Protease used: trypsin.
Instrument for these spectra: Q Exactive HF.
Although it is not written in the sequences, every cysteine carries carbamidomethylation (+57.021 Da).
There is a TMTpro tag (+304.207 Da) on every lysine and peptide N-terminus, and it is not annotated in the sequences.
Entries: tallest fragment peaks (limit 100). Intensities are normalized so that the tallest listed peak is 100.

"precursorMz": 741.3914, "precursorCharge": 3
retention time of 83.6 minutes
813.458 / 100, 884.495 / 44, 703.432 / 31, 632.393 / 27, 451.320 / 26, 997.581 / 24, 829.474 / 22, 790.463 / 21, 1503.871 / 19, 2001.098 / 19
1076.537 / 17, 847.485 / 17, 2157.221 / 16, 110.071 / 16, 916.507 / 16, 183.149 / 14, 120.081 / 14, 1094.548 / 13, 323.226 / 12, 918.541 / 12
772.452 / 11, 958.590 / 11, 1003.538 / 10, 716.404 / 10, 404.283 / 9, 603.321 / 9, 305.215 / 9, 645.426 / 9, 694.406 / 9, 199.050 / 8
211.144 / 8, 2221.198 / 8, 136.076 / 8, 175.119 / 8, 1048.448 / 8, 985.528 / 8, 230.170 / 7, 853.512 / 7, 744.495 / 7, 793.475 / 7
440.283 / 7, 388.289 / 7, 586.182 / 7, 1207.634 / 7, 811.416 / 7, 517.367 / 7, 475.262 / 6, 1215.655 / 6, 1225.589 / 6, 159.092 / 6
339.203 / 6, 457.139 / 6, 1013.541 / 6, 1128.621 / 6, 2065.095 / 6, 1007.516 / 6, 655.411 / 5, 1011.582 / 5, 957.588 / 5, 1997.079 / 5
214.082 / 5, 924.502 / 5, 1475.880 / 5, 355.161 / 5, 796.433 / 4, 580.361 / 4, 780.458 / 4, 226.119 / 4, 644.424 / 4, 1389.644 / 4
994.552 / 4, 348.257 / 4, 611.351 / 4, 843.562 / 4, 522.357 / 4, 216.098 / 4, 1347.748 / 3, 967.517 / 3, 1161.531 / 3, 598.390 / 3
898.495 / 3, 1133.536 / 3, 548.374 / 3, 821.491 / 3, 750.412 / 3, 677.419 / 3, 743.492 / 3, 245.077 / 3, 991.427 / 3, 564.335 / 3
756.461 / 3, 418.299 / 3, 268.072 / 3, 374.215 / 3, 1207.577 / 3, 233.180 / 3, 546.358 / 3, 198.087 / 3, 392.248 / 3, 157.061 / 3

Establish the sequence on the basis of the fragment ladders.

The neutral mass of the precursor (m/z 741.3914, 3+) is 2221.152 Da.

The y ions, taken from the C-terminus, build up from water plus a proton (19.018):
y1 175.119: +156.101 = R
y(n) 374.215: +199.096 = perhaps A + Q (order unknown)
y(n) 475.262: +101.047 = T
y(n) 603.321: +128.059 = Q
y(n) 716.404: +113.083 = L/I
y(n) 813.458: +97.054 = P
y(n) 884.495: +71.037 = A
y(n) 997.581: +113.086 = L/I
y(n) 1128.621: +131.040 = M
y(n) 1215.655: +87.034 = S
From the last y ion to the intact peptide (MH+): 1006.50 = a gap, not read here

b series | from N-terminus | start H+ (1.007):
b1 404.283: +403.276 = V with the terminal +304.21
b2 517.367: +113.084 = L/I
b3 632.393: +115.026 = D
b4 703.432: +71.039 = A
b5 790.463: +87.031 = S
b6 847.485: +57.022 = G
b7 1007.516: +160.031 = C(+57.02)
b8 1094.548: +87.032 = S
b9 1225.589: +131.041 = M

Combined: VLDASGCSMLAPLQT{199.096}R. These steps give only the mass of each gap. Mass does not tell L from I, so L stands for either.

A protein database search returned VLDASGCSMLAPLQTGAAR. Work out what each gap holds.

Gap 199.096 -> GAA (199.096)
Its calculated mass is 2221.152 Da, and the precursor gives 2221.152.

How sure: 0.99
Annotation:
175.119	y(1)
183.149	internal PL-CO
198.087	internal ASG-H2O
211.144	internal PL
216.098	internal ASG
305.215	whole tag
339.203	internal PLQ
374.215	y(4)
404.283	b(1)
475.262	y(5)
517.367	b(2)
603.321	y(6)
632.393	b(3)
703.432	b(4)
716.404	y(7)
772.452	b(5)-H2O
790.463	b(5)
796.433	y(8)-NH3
813.458	y(8)
829.474	b(6)-H2O
847.485	b(6)
884.495	y(9)
997.581	y(10)
1007.516	b(7)
1076.537	b(8)-H2O
1094.548	b(8)
1128.621	y(11)
1207.577	b(9)-H2O
1215.655	y(12)
1225.589	b(9)